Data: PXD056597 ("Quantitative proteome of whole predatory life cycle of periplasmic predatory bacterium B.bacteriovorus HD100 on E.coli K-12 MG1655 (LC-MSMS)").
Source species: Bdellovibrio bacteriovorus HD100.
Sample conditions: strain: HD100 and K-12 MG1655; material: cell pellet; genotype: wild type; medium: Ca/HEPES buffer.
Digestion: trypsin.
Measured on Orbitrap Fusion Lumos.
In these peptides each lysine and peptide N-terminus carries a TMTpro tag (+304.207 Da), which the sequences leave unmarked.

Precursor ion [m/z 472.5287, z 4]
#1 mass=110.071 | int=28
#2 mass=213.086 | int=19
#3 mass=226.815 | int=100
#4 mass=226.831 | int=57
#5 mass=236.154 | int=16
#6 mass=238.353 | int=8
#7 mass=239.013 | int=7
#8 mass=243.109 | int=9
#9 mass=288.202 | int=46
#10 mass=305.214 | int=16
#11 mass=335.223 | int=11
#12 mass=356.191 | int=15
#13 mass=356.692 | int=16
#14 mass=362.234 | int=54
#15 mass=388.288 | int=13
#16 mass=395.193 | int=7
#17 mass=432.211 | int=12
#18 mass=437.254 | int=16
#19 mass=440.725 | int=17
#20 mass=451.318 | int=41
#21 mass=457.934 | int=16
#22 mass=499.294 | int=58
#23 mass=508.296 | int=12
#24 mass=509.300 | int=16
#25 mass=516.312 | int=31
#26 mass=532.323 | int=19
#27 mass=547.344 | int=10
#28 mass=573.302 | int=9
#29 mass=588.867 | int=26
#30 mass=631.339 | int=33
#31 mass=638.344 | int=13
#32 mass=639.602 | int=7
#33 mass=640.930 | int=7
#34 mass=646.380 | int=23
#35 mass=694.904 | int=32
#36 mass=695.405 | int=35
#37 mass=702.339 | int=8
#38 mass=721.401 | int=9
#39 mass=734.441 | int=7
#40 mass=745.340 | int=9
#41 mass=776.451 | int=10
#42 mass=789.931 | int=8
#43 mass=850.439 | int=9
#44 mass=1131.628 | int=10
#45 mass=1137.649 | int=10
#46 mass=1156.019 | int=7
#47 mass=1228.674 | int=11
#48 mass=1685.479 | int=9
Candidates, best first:
* GHPDLKDVEIR (prob. 0.99)
Elemental formula: C71[13C]14H141N19[15N]4O24
Calculated mass: 1886.0871 Da
Precursor error: -0.7 ppm
Bond coverage: 8 of 10
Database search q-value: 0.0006
Protein's organism: Bdellovibrio bacteriovorus
Peak labels: y(2) = 288.202; y(4) = 516.312; y(5) = 631.339; y(6)(2+) = 532.323; y(7)(2+) = 588.867; y(8)(2+) = 646.380; y(9)(2+) = 694.904; b(1) = 362.234; b(2) = 499.294; b(4)(2+) = 356.191; b(7)(3+) = 457.934; internal PD = 213.086; internal DLKD = 776.451; Imm-H = 110.071; cleaved tag = 305.214; y(9)(2+) M+1 = 695.405